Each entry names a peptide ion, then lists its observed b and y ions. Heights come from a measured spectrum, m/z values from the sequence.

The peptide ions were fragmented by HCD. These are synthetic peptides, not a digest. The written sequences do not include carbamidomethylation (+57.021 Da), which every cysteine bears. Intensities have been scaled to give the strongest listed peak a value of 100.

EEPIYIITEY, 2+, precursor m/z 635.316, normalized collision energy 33
182.081 / 100% [y(1)] | 745.377 / 49% [b(6)] | 632.293 / 43% [b(5)] | 259.092 / 33% [b(2)]
311.124 / 22% [y(2)] | 469.229 / 19% [b(4)] | 412.171 / 18% [y(3)] | 858.461 / 16% [b(7)]
525.255 / 12% [y(4)] | 356.145 / 10% [b(3)]

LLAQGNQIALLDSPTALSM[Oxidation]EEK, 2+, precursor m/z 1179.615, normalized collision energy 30
1520.751 / 100% [y(14)] | 1336.630 / 82% [y(12)] | 1223.546 / 82% [y(11)] | 1108.519 / 75% [y(10)]
639.265 / 61% [y(5)] | 1449.714 / 60% [y(13)] | 1021.487 / 56% [y(9)] | 725.394 / 48% [b(7)]
909.515 / 32% [b(9)] | 838.478 / 30% [b(8)] | 1633.835 / 30% [y(15)] | 227.175 / 28% [b(2)]
752.349 / 28% [y(6)] | 597.336 / 24% [b(6)] | 823.387 / 19% [y(7)] | 1022.599 / 17% [b(10)]
552.233 / 16% [y(4)] | 426.271 / 14% [b(4)] | 298.213 / 13% [b(3)] | 1135.683 / 8% [b(11)]
483.293 / 7% [b(5)] | 1932.958 / 7% [y(18)] | 405.198 / 6% [y(3)] | 1066.531 / 6% [y(20)++]
1761.894 / 6% [y(16)] | 924.434 / 5% [y(8)] | 276.155 / 5% [y(2)] | 1250.710 / 5% [b(12)]
147.113 / 4% [y(1)] | 1031.012 / 4% [y(19)++]

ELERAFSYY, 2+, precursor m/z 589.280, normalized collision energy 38
182.081 / 100% [y(1)] | 833.415 / 48% [b(7)] | 528.278 / 22% [b(4)] | 345.145 / 21% [y(2)]
746.383 / 16% [b(6)] | 935.426 / 15% [y(7)] | 996.479 / 12% [b(8)] | 599.315 / 12% [b(5)]
243.134 / 5% [b(2)] | 1048.510 / 2% [y(8)] | 372.177 / 2% [b(3)] | 432.177 / 1% [y(3)]